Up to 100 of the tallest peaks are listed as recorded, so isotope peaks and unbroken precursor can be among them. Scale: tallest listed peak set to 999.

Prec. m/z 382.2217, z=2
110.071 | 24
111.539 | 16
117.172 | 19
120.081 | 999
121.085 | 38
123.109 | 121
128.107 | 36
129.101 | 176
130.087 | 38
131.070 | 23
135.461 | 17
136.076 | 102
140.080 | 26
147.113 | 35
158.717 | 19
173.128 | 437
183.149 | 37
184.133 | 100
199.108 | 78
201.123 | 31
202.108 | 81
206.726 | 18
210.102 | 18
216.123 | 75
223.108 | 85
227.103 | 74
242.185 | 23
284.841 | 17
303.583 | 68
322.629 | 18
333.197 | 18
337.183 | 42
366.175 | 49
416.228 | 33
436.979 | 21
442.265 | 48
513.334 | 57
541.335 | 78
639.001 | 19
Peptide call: KLAEVFG (high)
Molecular formula: C36H58N8O10 | Calculated monoisotopic mass: 762.4276 Da | Precursor error: +1.6 ppm | Protein match: Ketoisovalerate oxidoreductase subunit VorB (vorB, Q51802) | Taxon: Pyrococcus furiosus | Precursor neutral mass: 762.429 Da
Identified fragments: 120.081 (immonium F) | 121.085 (immonium F iso1) | 223.108 (y2) | 242.185 (b2) | 442.265 (b4) | 541.335 (b5)

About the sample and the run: Sample organism: Pyrococcus furiosus. Sample details: material: His-tag affinity eluate from cell lysate; genotype: His-tagged rpoD (RNA polymerase subunit D); treatment: pulldown bait: His-tagged RNA polymerase; time: 12 hours growth; medium: half-strength SME with yeast extract, peptone, pyruvate; setting: 95 °C, anaerobic. Digestion of the proteins employed trypsin. Spectra were acquired on Q Exactive HF.